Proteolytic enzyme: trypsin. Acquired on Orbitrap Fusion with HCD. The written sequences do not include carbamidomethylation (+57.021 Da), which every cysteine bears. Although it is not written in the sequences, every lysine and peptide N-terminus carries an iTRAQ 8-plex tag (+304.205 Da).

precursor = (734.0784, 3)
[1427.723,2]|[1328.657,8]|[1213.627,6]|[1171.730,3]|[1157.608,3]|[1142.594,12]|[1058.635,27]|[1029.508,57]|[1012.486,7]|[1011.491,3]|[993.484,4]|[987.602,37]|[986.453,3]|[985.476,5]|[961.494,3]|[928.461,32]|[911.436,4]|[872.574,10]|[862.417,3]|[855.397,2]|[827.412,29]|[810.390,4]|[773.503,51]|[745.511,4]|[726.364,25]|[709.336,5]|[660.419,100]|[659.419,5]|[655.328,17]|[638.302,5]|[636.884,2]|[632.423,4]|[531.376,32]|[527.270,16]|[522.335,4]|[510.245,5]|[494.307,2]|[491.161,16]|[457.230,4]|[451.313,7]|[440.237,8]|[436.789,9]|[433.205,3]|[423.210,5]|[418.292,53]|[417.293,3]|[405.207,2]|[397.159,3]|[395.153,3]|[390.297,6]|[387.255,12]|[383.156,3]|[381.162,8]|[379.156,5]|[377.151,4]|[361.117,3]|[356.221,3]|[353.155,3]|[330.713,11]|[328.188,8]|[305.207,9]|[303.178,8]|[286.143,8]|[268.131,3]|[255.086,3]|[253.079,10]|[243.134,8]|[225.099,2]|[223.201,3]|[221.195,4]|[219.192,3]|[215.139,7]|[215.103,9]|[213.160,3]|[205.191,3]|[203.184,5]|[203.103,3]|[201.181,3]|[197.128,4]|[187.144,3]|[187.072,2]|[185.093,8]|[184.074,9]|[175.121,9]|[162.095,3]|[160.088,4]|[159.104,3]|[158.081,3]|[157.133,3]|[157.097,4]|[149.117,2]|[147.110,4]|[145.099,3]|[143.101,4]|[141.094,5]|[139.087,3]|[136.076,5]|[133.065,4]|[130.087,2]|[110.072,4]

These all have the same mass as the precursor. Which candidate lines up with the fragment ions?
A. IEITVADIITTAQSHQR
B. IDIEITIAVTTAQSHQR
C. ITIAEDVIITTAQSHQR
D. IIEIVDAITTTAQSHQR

D fits best.

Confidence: 0.99
Annotated peaks: 110.072 H immonium, 175.121 y1, 185.093 internal-TT-H2O, 187.072 internal-DA, 187.144 internal-IT-CO, 197.128 internal-IT-H2O, 203.103 internal-TT, 213.160 internal-IV, 215.103 internal-VD, 215.139 internal-IT, 225.099 internal-SH, 243.134 internal-IE, 303.178 y2, 328.188 internal-IVD, 353.155 internal-QSH, 356.221 internal-IEI, 390.297 a1, 405.207 y7-H2O^2, 418.292 b1, 423.210 y3-NH3, 440.237 y3, 457.230 internal-EIVD, 510.245 y4-NH3, 527.270 y4, 531.376 b2, 632.423 a3, 638.302 y5-NH3, 655.328 y5, 660.419 b3, 709.336 y6-NH3, 726.364 y6, 745.511 a4, 773.503 b4, 810.390 y7-NH3, 827.412 y7, 872.574 b5, 911.436 y8-NH3, 928.461 y8, 987.602 b6, 1011.491 y9-H2O, 1012.486 y9-NH3, 1029.508 y9, 1058.635 b7, 1142.594 y10, 1171.730 b8, 1213.627 y11, 1328.657 y12, 1427.723 y13